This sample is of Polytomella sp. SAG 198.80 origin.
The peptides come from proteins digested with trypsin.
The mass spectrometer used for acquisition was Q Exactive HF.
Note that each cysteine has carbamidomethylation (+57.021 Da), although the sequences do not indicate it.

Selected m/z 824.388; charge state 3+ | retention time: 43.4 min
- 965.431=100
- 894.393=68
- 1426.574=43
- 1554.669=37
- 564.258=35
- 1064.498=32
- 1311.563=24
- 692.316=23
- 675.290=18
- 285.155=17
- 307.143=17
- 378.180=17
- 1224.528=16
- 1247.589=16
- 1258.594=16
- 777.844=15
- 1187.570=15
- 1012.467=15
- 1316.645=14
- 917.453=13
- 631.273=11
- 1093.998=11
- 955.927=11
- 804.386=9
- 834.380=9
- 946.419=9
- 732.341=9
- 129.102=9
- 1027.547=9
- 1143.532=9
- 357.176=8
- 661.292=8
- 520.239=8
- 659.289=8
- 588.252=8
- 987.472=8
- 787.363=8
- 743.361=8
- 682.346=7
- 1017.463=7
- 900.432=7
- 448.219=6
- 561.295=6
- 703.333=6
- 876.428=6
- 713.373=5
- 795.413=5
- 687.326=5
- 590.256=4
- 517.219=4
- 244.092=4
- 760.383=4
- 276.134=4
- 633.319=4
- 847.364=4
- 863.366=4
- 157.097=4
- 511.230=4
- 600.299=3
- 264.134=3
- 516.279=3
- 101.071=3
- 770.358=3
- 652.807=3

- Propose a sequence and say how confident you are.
  #1 GVQYLNEIKDSCVAAMQWACK (confidence 0.99)

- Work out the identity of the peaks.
  101.071 = Imm-Q, 129.102 = a2+, 157.097 = b2+, 244.092 = NE internal, 285.155 = b3+, 307.143 = y2+, 357.176 = LNE internal, 378.180 = y3+, 448.219 = b4+, 517.219 = AMQW internal, 520.239 = YLNE internal, 561.295 = b5+, 564.258 = y4+, 675.290 = y5-NH3+, 692.316 = y5+, 777.844 = y13++, 787.363 = b7-NH3+, 804.386 = b7+, 834.380 = y14++, 894.393 = y7+, 955.927 = y16++, 965.431 = y8+, 1012.467 = y17++, 1027.547 = b9-H2O+, 1064.498 = y9+, 1093.998 = y18++, 1224.528 = y10+, 1311.563 = y11+, 1426.574 = y12+, 1554.669 = y13+

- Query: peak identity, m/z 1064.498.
  mz=1064.498; ion=y9+; description=the last 9 residues (VAAMQWACK), charge 1+

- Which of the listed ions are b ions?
  b2, b3, b4, b5 and b7.

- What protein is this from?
  Elongation factor Tu, chloroplastic (PPAR00522_LOCUS3207, A0A6U0UDS7, Polytomella parva), residues 655 to 675.

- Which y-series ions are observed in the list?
  y2, y3, y4, y5, y7, y8, y9, y10, y11, y12, y13, y14, y16, y17 and y18.